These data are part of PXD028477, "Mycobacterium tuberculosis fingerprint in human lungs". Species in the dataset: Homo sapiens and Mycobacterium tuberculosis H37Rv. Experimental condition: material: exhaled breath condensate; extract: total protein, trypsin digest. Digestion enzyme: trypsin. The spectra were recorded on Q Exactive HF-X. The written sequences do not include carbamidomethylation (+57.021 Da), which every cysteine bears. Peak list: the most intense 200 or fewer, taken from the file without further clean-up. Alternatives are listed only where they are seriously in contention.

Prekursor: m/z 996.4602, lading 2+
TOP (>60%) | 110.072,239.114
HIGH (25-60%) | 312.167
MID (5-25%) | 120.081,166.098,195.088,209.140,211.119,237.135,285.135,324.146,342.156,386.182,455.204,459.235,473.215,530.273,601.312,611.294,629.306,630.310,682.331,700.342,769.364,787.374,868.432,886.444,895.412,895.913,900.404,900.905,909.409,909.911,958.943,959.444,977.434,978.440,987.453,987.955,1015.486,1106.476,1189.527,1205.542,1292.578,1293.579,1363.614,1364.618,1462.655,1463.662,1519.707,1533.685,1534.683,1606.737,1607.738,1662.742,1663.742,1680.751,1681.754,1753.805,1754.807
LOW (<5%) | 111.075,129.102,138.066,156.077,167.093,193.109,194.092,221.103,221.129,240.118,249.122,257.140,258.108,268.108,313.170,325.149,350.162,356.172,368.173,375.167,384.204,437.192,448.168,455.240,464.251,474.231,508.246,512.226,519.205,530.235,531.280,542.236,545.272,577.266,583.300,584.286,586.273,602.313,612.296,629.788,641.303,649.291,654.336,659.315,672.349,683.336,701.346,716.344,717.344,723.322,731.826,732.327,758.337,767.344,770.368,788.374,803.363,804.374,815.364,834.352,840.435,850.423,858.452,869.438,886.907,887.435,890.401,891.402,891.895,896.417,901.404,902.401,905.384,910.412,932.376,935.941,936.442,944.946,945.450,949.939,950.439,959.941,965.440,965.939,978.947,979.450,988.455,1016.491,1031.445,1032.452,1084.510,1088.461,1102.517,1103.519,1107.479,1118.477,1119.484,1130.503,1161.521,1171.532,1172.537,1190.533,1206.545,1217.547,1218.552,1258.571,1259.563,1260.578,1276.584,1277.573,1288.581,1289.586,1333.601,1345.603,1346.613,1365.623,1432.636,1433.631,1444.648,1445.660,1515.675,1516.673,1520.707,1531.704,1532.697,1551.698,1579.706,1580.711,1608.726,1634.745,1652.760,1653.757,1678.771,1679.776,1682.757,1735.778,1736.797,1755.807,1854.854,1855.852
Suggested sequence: HTFSGVASVESSSGEAFHVG (confident, 99%)
PTMs: none | Formula: C86H126N24O31 | Monoisotopic mass: 1990.9021 Da | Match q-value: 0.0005 | Species: Bos taurus | Precursor neutral mass: 1990.906 Da | Specificity: one end was not made by the enzyme | Residues whose order the peaks leave open: none
Fragment annotation:
m/z 110.07: Imm-H
m/z 111.08: Imm-H isotope
m/z 120.08: Imm-F
m/z 209.14: int(HV-CO)
m/z 211.12: a2
m/z 221.10: b2-H2O
m/z 221.13: int(TF-CO)
m/z 237.14: int(HV)
m/z 239.11: b2
m/z 240.12: b2 isotope
m/z 249.12: int(TF)
m/z 257.14: int(FH-CO)
m/z 258.11: int(GEA)
m/z 285.14: int(FH)
m/z 312.17: y3
m/z 313.17: y3 isotope
m/z 356.17: int(AFH)
m/z 368.17: b3-H2O
m/z 384.20: int(FHV)
m/z 386.18: b3
m/z 455.20: b4-H2O
m/z 455.24: int(AFHV)
m/z 459.24: y4
m/z 473.22: b4
m/z 508.25: b10²⁺
m/z 512.23: b5-H2O
m/z 530.24: b5
m/z 530.27: y5
m/z 531.28: y5 isotope
m/z 586.27: b12-H2O²⁺
m/z 601.31: a6
m/z 602.31: a6 isotope
m/z 611.29: b6-H2O
m/z 612.30: b6-H2O isotope
m/z 629.31: b6
m/z 629.79: b13-H2O²⁺
m/z 630.31: b6 isotope
m/z 641.30: y6-H2O
m/z 659.32: y6
m/z 672.35: a7
m/z 682.33: b7-H2O
m/z 683.34: b7-H2O isotope
m/z 700.34: b7
m/z 701.35: b7 isotope
m/z 716.34: y7
m/z 717.34: y7 isotope
m/z 731.83: b15²⁺
m/z 732.33: b15²⁺ isotope
m/z 758.34: b16-H2O²⁺
m/z 767.34: b16²⁺
m/z 769.36: b8-H2O
m/z 770.37: b8-H2O isotope
m/z 787.37: b8
m/z 788.37: b8 isotope
m/z 803.36: y8
m/z 858.45: a9
m/z 868.43: b9-H2O
m/z 869.44: b9-H2O isotope
m/z 886.44: b9
m/z 890.40: y9
m/z 891.40: y9 isotope
m/z 900.40: b18-H2O²⁺
m/z 900.91: b18-H2O²⁺ isotope
m/z 901.40: b18-H2O²⁺ 2nd isotope
m/z 909.41: b18²⁺
m/z 909.91: b18²⁺ isotope
m/z 910.41: b18²⁺ 2nd isotope
m/z 949.94: b19-H2O²⁺
m/z 950.44: b19-H2O²⁺ isotope
m/z 958.94: b19²⁺
m/z 959.44: b19²⁺ isotope
m/z 959.94: b19²⁺ 2nd isotope
m/z 977.43: y10
m/z 978.44: y10 isotope
m/z 979.45: y10 2nd isotope
m/z 987.45: parent-H2O²⁺
m/z 987.96: parent-H2O²⁺ isotope
m/z 988.46: parent-H2O²⁺ 2nd isotope
m/z 1015.49: b10
m/z 1016.49: b10 isotope
m/z 1084.51: b11-H2O
m/z 1088.46: y11-H2O
m/z 1102.52: b11
m/z 1103.52: b11 isotope
m/z 1106.48: y11
m/z 1107.48: y11 isotope
m/z 1171.53: b12-H2O
m/z 1172.54: b12-H2O isotope
m/z 1205.54: y12
m/z 1206.55: y12 isotope
m/z 1258.57: b13-H2O
m/z 1276.58: b13
m/z 1292.58: y13
m/z 1293.58: y13 isotope
m/z 1333.60: b14
m/z 1345.60: y14-H2O
m/z 1346.61: y14-H2O isotope
m/z 1363.61: y14
m/z 1364.62: y14 isotope
m/z 1365.62: y14 2nd isotope
m/z 1444.65: b15-H2O
m/z 1445.66: b15-H2O isotope
m/z 1462.66: b15
m/z 1463.66: b15 isotope
m/z 1515.68: b16-H2O
m/z 1516.67: b16-H2O isotope
m/z 1519.71: y16
m/z 1520.71: y16 isotope
m/z 1533.69: b16
m/z 1534.68: b16 isotope
m/z 1606.74: y17
m/z 1607.74: y17 isotope
m/z 1652.76: a17
m/z 1653.76: a17 isotope
m/z 1662.74: b17-H2O
m/z 1663.74: b17-H2O isotope
m/z 1680.75: b17
m/z 1681.75: b17 isotope
m/z 1682.76: b17 2nd isotope
m/z 1753.81: y18
m/z 1754.81: y18 isotope
m/z 1755.81: y18 2nd isotope
m/z 1854.85: y19
m/z 1855.85: y19 isotope